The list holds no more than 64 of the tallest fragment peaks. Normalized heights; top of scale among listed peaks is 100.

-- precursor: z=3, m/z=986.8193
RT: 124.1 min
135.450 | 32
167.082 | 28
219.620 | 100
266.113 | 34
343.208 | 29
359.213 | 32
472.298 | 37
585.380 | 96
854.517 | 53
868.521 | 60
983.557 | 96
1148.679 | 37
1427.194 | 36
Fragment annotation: 343.21 = y3; 359.21 = b1; 472.30 = b2; 585.38 = b3; 854.52 = b6-98; 868.52 = y8; 983.56 = b7-98; 1148.68 = y11-17
Sequence: (+229.16)-ELILS(+79.97)SEPS(+79.97)PAVT(+79.97)PVTPTTLIAPR
Reliability: long shot
Also possible: (+229.16)-ELILS(+79.97)SEPS(+79.97)PAVTPVT(+79.97)PTTLIAPR (long shot); (+229.16)-ELILS(+79.97)SEPSPAVT(+79.97)PVT(+79.97)PTTLIAPR (long shot); (+229.16)-ELILSS(+79.97)EPS(+79.97)PAVT(+79.97)PVTPTTLIAPR (long shot)
The fragments leave the site open.
Neutral mass: 2957.436 Da

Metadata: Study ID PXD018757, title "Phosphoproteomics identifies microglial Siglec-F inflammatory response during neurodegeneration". Organism: Mus musculus. Recorded for this sample: method: TMT labelled, phosphopeptide enrichment, LC-MS/MS. Proteins were cut into peptides with trypsin. Fragmented using HCD.